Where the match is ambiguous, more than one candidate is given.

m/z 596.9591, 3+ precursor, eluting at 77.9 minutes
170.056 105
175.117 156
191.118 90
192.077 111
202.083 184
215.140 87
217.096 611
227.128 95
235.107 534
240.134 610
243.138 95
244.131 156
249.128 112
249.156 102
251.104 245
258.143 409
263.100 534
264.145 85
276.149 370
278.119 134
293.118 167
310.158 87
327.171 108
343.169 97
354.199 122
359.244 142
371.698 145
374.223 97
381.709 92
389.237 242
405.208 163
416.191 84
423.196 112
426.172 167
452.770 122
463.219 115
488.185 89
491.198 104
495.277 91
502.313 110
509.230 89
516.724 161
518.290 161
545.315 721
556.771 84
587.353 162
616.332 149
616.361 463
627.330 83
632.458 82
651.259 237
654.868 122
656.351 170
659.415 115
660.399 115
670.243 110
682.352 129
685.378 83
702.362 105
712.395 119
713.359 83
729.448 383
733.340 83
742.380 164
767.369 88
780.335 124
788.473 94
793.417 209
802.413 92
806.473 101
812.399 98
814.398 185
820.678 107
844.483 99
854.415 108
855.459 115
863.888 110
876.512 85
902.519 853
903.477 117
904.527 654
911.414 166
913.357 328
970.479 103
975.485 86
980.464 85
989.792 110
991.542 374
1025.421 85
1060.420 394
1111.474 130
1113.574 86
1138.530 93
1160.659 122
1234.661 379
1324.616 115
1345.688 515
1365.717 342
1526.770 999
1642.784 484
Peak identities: y3+ +IEK 389.237; y5+ +NL 616.361; y6+ +L 729.448; y7+ +F 876.512; y8+ +D 991.542; y10+ +DK 1234.661; y11++ +E 682.352; y12+ +Y 1526.770; b2+ +FD 263.100; b3+ +Y 426.172; b5+ +ED 670.243; b7+ +KD 913.357; b8+ +F 1060.420; b13+ 1642.784; y2-H2O+ 258.143; y11-H2O+ 1345.688; y13-H2O++ 812.399; b6-H2O+ 780.335; a2+ 235.107
Possible sequences:
1. FDYEDKDFLNLIEK - 99%
PTMs: none | Monoisotopic mass: 1787.8618 Da | Precursor mass error: -3.5 ppm | Matched intensity: 34% | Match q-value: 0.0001 | From protein: Cytochrome P450 2C13, male-specific (Cyp2c13, P20814) | Location: 187-200 | Organism: Rattus norvegicus | Residues whose order the peaks leave open: F1-D2, N10-L11, I12-E13

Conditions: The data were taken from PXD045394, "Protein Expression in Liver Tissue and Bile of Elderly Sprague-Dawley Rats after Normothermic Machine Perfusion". The biological source of the sample is Rattus norvegicus. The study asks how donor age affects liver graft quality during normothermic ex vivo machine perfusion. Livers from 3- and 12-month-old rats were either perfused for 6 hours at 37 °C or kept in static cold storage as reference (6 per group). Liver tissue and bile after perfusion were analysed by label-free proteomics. Digestion enzyme: trypsin. Acquisition instrument: impact II.